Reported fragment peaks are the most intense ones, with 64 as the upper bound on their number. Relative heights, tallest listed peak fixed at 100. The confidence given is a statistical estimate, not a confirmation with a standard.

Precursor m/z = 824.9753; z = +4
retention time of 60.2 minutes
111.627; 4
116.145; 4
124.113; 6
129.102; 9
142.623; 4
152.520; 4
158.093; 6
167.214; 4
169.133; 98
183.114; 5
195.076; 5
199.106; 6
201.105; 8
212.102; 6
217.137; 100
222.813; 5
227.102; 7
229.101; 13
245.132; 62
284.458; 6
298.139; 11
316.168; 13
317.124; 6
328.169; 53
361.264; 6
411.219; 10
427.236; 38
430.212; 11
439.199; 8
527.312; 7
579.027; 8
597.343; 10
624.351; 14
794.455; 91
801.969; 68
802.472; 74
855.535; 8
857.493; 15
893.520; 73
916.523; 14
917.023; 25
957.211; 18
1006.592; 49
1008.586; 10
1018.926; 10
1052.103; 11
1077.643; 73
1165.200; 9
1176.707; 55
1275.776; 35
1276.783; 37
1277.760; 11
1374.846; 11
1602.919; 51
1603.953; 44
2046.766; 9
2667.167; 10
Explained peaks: {"y5+": 624.351, "y7+": 794.455, "y8+": 893.520, "y9+": 1006.592, "y10+": 1077.643, "y11+": 1176.707, "y12+": 1275.776, "y13+": 1374.846, "y15+": 1602.919, "y15++": 801.969, "y17++": 916.523, "y19++": 1008.586, "y20++": 1052.103, "y22++": 1165.200, "b2+": 245.132, "b3+": 316.168, "b4+": 430.212, "y1-H2O+": 129.102, "y16-NH3++": 857.493, "y24-H2O++": 1276.783, "a2+": 217.137, "internal PE-CO": 199.106, "internal PM-CO": 201.105, "internal NP": 212.102, "internal PE": 227.102, "internal PM": 229.101, "internal PEA": 298.139, "internal PMV": 328.169, "internal PMVV": 427.236, "internal PMVVVA": 597.343, "y15++ iso1": 802.472, "y17++ iso1": 917.023}
First choice: LMANPEALKILSAITQPMVVVAIVGLYRTGK (confidence 99%)
Backbone bonds with an ion: 16 of 30 | Species: Homo sapiens

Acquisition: Sample origin: Homo sapiens. Digestion was done with trypsin. Fragmentation by HCD.